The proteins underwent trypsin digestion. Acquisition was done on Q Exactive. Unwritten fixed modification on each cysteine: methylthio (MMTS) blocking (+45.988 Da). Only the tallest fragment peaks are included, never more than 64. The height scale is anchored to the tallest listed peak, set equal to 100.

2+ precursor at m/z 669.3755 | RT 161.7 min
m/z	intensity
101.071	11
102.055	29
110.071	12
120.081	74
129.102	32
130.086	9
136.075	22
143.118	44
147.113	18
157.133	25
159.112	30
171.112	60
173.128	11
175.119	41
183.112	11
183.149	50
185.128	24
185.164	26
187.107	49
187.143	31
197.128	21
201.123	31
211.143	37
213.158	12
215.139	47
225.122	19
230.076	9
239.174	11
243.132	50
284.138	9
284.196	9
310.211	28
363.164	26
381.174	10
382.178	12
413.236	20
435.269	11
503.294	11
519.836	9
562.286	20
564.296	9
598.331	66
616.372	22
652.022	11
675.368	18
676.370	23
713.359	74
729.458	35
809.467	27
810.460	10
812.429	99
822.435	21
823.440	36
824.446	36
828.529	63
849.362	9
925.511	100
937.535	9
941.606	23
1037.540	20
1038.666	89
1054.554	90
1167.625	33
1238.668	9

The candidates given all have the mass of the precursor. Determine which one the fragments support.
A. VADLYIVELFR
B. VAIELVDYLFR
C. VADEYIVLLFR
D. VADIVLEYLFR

Select B (VAIELVDYLFR).

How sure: 0.99
Fragment assignments: {"immonium E": 102.055, "immonium F": 120.081, "immonium Y": 136.075, "a2": 143.118, "b2": 171.112, "y1": 175.119, "b3": 284.196, "b4": 413.236, "y3": 435.269, "y4": 598.331, "y5": 713.359, "y6": 812.429, "y7": 925.511, "y8-NH3": 1037.540, "y8": 1054.554, "y9": 1167.625, "y10": 1238.668}